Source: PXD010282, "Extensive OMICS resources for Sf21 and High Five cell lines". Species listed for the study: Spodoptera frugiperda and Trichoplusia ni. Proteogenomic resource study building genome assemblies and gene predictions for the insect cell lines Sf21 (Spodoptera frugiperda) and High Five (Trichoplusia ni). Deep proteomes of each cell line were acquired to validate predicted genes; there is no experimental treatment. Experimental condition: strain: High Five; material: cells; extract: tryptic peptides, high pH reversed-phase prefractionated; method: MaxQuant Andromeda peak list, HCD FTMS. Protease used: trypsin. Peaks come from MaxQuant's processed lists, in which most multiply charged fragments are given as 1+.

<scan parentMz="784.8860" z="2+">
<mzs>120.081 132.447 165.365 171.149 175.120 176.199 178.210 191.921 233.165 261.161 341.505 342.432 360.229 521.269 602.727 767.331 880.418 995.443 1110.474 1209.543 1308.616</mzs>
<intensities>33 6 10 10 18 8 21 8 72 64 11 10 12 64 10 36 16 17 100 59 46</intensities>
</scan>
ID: FIVVDDIMDGSTTR
Confidence in the match: 99%
Competing matches: -
Chemical formula: C67H109N17O24S
Calculated monoisotopic mass: 1567.7552 Da
Precursor error: +1.4 ppm
Protein match: Farnesyl pyrophosphate synthase (LOC113504364, A0A7E5WP20)
Neutral mass: 1567.757 Da
Marked peaks: [(175.120, "y1"), (521.269, "y5"), (767.331, "y7"), (880.418, "y8"), (995.443, "y9"), (1110.474, "y10"), (1209.543, "y11"), (1308.616, "y12"), (261.161, "b2"), (360.229, "b3"), (233.165, "a2"), (120.081, "immonium F")]